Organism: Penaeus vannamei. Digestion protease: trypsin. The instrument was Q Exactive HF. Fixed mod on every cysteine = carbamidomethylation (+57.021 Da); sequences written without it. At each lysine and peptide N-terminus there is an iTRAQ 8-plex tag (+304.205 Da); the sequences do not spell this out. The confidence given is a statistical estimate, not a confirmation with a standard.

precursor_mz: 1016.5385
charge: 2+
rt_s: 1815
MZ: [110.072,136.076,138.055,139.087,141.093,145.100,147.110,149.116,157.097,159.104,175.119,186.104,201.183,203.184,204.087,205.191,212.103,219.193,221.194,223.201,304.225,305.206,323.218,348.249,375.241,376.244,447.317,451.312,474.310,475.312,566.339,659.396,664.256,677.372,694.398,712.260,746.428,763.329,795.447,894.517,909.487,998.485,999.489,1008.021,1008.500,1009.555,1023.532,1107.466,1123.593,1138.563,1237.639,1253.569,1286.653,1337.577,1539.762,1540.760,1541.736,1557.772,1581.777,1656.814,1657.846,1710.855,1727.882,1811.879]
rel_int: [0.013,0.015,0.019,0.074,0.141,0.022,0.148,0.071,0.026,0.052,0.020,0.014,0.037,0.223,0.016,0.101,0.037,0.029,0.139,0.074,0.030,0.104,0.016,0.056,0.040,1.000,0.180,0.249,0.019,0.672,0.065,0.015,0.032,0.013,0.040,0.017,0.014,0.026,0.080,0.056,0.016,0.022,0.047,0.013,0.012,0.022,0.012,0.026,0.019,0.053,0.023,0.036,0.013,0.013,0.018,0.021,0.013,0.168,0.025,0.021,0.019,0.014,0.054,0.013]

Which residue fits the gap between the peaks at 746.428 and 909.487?
Measured gap 163.059 versus residue mass 163.063: a match to tyrosine (Y).

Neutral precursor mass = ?
It comes to 2031.062 Da, via (m/z − 1.00728) × 2.

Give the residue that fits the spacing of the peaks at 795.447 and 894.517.
The gap is 99.070, which matches valine (V), residue mass 99.068.

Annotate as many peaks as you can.
y1 +K 451.312
y2 +D 566.339
y3 +Q 694.398
y4 +T 795.447
y5 +V 894.517
y6 +D 1009.555
y7 +N 1123.593
y8 +Y 1286.653
y11 +PSS 1557.772
y12 +V 1656.814
b1 +A 376.244
b2 +V 475.312
b4 +PS 659.396
b5 +S 746.428
b6 +Y 909.487
b7 +N 1023.532
b8 +D 1138.563
b9 +V 1237.639
b12 +TQD 1581.777
y3-17 677.372
y11-18 1539.762
y11-17 1540.760
a1 348.249
a2 447.317
prec-17(2+) 1008.021
internal-PSSYND 664.256
Imm-Y 136.076

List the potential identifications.
AVPSSYNDVTQDK 99%

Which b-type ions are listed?
b1, b2, b4, b5, b6, b7, b8, b9 and b12.

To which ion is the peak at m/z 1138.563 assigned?
The peak at m/z 1138.563 is the ion b8, which here means the first 8 residues (AVPSSYND), charge 1+.

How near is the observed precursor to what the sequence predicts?
Computed m/z 1016.5440, giving -5.4 ppm error.